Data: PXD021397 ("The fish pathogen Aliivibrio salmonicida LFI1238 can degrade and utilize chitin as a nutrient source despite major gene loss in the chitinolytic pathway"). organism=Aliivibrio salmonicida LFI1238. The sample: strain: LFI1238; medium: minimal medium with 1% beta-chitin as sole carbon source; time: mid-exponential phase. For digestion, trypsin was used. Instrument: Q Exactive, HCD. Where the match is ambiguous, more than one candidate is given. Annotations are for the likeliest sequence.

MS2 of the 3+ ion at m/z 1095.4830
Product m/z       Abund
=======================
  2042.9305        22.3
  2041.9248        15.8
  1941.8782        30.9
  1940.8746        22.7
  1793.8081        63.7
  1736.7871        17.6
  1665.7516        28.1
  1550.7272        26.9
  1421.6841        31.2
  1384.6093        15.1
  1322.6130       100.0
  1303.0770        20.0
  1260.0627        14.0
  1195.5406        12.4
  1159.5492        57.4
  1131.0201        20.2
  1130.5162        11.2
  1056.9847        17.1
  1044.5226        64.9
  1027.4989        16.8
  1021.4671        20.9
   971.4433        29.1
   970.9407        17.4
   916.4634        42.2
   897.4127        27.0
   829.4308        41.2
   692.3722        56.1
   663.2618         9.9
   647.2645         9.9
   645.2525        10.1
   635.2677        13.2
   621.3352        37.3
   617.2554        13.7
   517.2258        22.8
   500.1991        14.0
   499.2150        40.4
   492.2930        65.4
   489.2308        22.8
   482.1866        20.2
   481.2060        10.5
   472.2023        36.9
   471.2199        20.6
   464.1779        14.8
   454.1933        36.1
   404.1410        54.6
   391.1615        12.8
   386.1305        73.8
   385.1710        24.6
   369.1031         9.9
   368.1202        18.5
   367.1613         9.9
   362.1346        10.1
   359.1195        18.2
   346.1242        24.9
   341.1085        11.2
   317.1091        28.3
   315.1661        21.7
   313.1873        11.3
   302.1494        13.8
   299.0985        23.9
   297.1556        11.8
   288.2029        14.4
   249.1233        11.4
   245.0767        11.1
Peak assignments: internal DE (245.08), internal TF (249.12), y2+ (288.20), internal NSL-H2O (297.16), b3-H2O+ (299.10), internal NSL (315.17), b3+ (317.11), internal SEE (346.12), b4-H2O+ (386.13), internal FGAD (391.16), b4+ (404.14), a5+ (489.23), y4+ (492.29), b5-H2O+ (499.22), b5-NH3+ (500.20), b5+ (517.23), y5+ (621.34), b6-NH3+ (663.26), y6+ (692.37), y7+ (829.43), y16++ (897.41), y8+ (916.46), y17++ (970.94), y17++ iso1 (971.44), y18++ (1021.47), y9-NH3+ (1027.50), y9+ (1044.52), y19++ (1056.98), y20++ (1130.52), y20++ iso1 (1131.02), y10+ (1159.55), y23++ (1303.08), y11+ (1322.61), y24++ (1384.61), y12+ (1421.68), y13+ (1550.73), y14+ (1665.75), y15+ (1736.79), y16+ (1793.81), y17+ (1940.87), y17+ iso1 (1941.88), y18+ (2041.92), y18+ iso1 (2042.93)
Putative peptide: SDNSLYSEEFATFGADEVYDQSHAEGFIR
Confidence: 0.99
Not ruled out: none
PTMs: none
Elemental formula: C144H202N36O53
Share of listed intensity explained: 79%
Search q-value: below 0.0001
Organism: Aliivibrio salmonicida
Measured neutral mass: 3283.427 Da
Residues the ladder does not order: S1-N3, S7-E9, G26-F27, I28-R29